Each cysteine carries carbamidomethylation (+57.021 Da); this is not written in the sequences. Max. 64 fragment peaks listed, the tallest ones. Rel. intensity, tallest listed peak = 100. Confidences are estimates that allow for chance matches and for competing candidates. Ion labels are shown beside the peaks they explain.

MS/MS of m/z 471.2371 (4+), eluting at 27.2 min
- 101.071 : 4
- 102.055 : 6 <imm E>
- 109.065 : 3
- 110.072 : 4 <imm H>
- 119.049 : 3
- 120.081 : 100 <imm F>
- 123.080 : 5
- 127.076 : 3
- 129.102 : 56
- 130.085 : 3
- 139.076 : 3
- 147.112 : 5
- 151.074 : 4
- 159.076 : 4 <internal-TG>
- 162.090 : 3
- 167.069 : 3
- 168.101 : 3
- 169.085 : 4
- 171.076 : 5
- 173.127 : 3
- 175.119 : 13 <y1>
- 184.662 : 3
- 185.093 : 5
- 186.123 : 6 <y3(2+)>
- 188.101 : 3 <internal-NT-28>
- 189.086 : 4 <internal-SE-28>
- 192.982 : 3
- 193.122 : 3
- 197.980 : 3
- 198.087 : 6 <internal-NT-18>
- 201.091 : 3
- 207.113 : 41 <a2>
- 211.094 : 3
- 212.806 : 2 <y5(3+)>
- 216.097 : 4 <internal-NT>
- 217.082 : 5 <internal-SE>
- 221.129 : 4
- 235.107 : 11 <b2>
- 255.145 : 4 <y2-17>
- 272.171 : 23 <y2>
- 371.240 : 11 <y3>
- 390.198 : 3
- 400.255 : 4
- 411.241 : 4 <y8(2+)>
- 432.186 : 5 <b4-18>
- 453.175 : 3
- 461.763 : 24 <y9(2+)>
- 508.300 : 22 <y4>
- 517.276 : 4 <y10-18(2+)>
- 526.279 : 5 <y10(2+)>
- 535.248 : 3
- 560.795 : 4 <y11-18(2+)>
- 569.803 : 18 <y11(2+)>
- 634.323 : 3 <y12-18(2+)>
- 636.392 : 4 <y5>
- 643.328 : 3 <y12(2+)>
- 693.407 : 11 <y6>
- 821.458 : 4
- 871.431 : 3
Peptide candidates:
* SFNTFFSETGAGKHVPR 99%
Chemical formula: C85H124N24O25; Error: +1.2 ppm; Bonds covered: 12 of 16; Measured neutral mass: 1880.919 Da

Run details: Origin (species): Homo sapiens. Sample conditions: material: ejaculated spermatozoa. The technique used to fragment the peptides was HCD.